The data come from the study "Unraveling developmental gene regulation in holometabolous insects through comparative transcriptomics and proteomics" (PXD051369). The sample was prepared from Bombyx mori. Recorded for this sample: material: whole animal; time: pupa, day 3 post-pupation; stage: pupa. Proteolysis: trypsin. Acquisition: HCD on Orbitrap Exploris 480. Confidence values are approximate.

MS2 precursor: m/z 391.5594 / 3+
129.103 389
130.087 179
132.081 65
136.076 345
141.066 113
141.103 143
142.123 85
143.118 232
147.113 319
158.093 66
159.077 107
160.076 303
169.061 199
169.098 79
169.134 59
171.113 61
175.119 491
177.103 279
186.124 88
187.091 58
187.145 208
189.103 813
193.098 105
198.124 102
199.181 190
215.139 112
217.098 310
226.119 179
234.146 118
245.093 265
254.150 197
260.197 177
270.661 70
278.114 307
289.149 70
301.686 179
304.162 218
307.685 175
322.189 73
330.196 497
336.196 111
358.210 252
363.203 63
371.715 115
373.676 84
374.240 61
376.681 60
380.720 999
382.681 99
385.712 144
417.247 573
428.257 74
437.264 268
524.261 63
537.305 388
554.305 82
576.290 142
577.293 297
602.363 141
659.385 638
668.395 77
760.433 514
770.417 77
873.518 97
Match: EGILTGK[+57.0215]IER (prob. 0.90)
PTMs: carbamidomethylation on K7
Elemental formula: C50H89N15O17
Share of listed intensity explained: 39%
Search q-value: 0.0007
Neutral mass: 1171.656 Da
Order not fixed by the main ion series: E1-I3
Labelled peaks: 175.119 y1, 304.162 y2, 417.247 y3, 602.363 y4, 301.686 y4²⁺, 659.385 y5, 330.196 y5²⁺, 760.433 y6, 380.720 y6²⁺, 873.518 y7, 437.264 y7²⁺, 158.093 y1-NH3, 371.715 y6-H2O²⁺, 428.257 y7-H2O²⁺, 169.061 b2-H2O, 159.077 a2